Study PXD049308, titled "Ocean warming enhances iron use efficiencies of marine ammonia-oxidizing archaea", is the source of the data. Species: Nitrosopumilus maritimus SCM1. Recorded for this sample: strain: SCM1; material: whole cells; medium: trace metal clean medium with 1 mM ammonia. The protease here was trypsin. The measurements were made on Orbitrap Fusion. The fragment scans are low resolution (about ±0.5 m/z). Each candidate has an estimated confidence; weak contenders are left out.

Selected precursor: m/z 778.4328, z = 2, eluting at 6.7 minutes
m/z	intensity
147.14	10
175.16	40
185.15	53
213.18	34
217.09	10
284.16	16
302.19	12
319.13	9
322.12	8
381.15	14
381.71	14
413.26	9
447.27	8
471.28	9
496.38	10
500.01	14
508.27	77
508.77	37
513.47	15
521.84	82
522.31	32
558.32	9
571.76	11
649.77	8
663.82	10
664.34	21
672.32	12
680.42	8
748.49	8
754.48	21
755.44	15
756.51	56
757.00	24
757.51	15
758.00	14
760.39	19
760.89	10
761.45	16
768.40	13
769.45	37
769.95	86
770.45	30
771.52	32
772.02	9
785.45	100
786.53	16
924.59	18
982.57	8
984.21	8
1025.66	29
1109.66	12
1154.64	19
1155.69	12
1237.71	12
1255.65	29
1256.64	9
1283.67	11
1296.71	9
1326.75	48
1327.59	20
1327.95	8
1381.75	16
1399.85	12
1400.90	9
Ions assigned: y7 (785.45) | y9(2+) (521.84) | a2 (185.15) | y1 (175.16) | p-H2O(2+) (769.45) | b2 (213.18) | b7 (771.52) | y11-NH3 (1255.65) | b7-NH3 (754.48) | y10-NH3 (1154.64) | y7+i (786.53) | b3 (284.16) | b13 (1381.75) | y7-NH3 (768.40) | b11 (1237.71) | y12(2+) (672.32) | y3-NH3 (302.19) | b10 (1109.66) | y10-NH3+i (1155.69) | b5-H2O (496.38) | y3 (319.13) | y5-NH3 (558.32) | y8(2+) (471.28) | y11-NH3+i (1256.64) | y4 (447.27)
Candidate sequences: {"VIATETRPIQQGSR": "99%"}
Mods: none
Chemical formula: C65H114N22O22
Theoretical neutral mass: 1554.8478 Da
Error: +2.1 ppm
Matched intensity: 44%
Bonds covered: 8 of 13
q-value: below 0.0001
Protein: Putative methylthioribose-1-phosphate isomerase (Nmar_0169, A9A1U4)
Observed mass: 1554.851 Da
Order not fixed by the main ion series: V1-I2, T4-E5, P8-Q10, G12-S13